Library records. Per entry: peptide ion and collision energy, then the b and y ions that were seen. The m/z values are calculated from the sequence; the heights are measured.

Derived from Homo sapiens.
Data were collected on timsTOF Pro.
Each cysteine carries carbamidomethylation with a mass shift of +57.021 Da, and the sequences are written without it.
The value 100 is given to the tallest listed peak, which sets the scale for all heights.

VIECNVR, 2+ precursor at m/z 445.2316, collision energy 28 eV
274.187 37 y(2)
388.230 23 y(3)
548.261 24 y(4)
677.304 100 y(5)
790.388 33 y(6)

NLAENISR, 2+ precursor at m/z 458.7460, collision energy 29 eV
228.134 4 b(2)
262.151 6 y(2)
299.171 7 b(3)
375.235 5 y(3)
428.214 4 b(4)
489.278 22 y(4)
542.257 5 b(5)
618.321 41 y(5)
655.341 4 b(6)
689.358 100 y(6)
802.442 11 y(7)

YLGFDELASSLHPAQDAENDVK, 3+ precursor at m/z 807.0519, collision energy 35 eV
596.271 100 b(5)
675.331 50 y(6)
755.860 93 y(14)²⁺
790.358 78 y(7)
791.379 87 y(15)²⁺
908.431 89 b(17)²⁺
912.442 65 y(17)²⁺
1072.000 64 y(20)²⁺
1086.506 93 y(10)
1087.487 77 b(20)²⁺

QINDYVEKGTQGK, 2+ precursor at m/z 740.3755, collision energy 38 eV
490.262 100 y(5)
618.357 50 y(6)
634.283 23 b(5)
733.352 45 b(6)
747.400 46 y(7)
846.468 30 y(8)
1009.531 25 y(9)
1124.558 67 y(10)
1238.601 25 y(11)

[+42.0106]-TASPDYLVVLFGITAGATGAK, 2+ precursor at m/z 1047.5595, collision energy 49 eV
275.171 99 y(3)
376.219 65 y(4)
447.256 62 y(5)
504.278 63 y(6)
514.214 99 b(5)
575.315 29 y(7)
676.362 46 y(8)
677.278 23 b(6)
790.362 100 b(7)
846.468 92 y(10)
889.430 86 b(8)
988.499 32 b(9)
993.536 44 y(11)
1106.620 51 y(12)
1205.689 71 y(13)
1304.757 14 y(14)
1417.841 34 y(15)
1580.905 6 y(16)

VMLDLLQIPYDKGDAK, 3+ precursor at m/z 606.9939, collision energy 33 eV
459.227 68 b(4)
503.764 57 y(9)²⁺
518.293 63 y(5)
624.335 88 y(11)²⁺
633.320 86 y(6)
685.395 52 b(6)
715.392 48 b(12)²⁺
738.391 70 y(13)²⁺
794.933 100 y(14)²⁺
796.384 55 y(7)
893.436 86 y(8)
1006.520 82 y(9)
1134.579 32 y(10)

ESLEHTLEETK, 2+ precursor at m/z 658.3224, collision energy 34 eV
248.160 17 y(2)
330.166 71 b(3)
377.203 92 y(3)
459.209 63 b(4)
506.246 60 y(4)
596.267 32 b(5)
619.330 31 y(5)
697.315 59 b(6)
720.377 100 y(6)
810.399 29 b(7)
857.436 78 y(7)
939.442 30 b(8)
986.479 59 y(8)
1068.484 29 b(9)
1099.563 30 y(9)
1169.532 11 b(10)
1186.595 4 y(10)

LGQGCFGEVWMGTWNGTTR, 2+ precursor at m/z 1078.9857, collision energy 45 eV
516.224 61 b(5)
548.279 49 y(5)
663.292 53 b(6)
734.358 58 y(6)
835.406 53 y(7)
849.356 36 b(8)
892.427 36 y(8)
948.424 49 b(9)
1023.468 48 y(9)
1134.504 100 b(10)
1308.615 54 y(11)
1322.566 62 b(12)
1437.658 23 y(12)

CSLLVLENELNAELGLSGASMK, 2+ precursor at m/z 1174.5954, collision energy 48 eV
361.154 68 b(3)
365.185 34 y(3)
436.222 42 y(4)
474.238 36 b(4)
493.244 32 y(5)
573.307 100 b(5)
580.276 27 y(6)
686.391 23 b(6)
693.360 25 y(7)
750.381 56 y(8)
815.433 19 b(7)
863.466 54 y(9)
929.476 25 b(8)
992.508 21 y(10)
1058.519 23 b(9)
1063.545 35 y(11)
1171.603 28 b(10)
1177.588 30 y(12)
1285.646 16 b(11)
1290.672 26 y(13)
1356.683 22 b(12)
1533.758 11 y(15)
1598.809 11 b(14)
1662.800 21 y(16)

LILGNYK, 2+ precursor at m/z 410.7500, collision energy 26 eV
310.176 64 y(2)
424.219 53 y(3)
481.241 50 y(4)
594.325 100 y(5)
674.387 58 b(6)
707.409 63 y(6)